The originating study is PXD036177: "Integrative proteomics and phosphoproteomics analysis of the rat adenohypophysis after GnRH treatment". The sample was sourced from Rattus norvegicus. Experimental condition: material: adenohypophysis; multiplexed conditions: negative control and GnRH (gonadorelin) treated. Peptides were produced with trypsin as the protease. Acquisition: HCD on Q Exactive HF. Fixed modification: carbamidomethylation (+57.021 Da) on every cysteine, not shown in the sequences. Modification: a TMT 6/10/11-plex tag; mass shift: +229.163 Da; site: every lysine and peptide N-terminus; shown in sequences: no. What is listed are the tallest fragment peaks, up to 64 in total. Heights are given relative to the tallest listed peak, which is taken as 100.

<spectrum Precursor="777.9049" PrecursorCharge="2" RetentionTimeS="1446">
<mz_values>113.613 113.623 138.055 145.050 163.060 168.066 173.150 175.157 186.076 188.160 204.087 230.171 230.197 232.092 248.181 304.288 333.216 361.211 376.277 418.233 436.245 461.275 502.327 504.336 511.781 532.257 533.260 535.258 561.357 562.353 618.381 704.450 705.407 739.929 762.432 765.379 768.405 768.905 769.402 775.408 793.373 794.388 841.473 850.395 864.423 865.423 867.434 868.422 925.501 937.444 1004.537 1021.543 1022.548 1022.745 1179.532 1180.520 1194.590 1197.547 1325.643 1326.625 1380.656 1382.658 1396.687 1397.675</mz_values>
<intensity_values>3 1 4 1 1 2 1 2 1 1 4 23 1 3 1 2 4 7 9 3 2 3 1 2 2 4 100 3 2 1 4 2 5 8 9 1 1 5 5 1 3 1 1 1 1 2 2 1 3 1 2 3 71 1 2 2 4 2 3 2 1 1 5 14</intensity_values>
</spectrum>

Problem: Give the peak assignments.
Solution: 230.171 (whole tag), 333.216 (a1), 361.211 (b1), 376.277 (y1), 418.233 (b2), 504.336 (y2), 511.781 (y8^2), 533.260 (b3), 561.357 (y3), 618.381 (y4), 705.407 (y5), 762.432 (y6), 765.379 (a5), 768.905 (prec-18^2), 769.402 (prec-17^2), 793.373 (b5), 850.395 (b6), 925.501 (y7), 1004.537 (y8-18), 1022.548 (y8), 1179.532 (b10), 1194.590 (y10)

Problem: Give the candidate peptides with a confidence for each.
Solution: MGDPYGSGGQK, 99%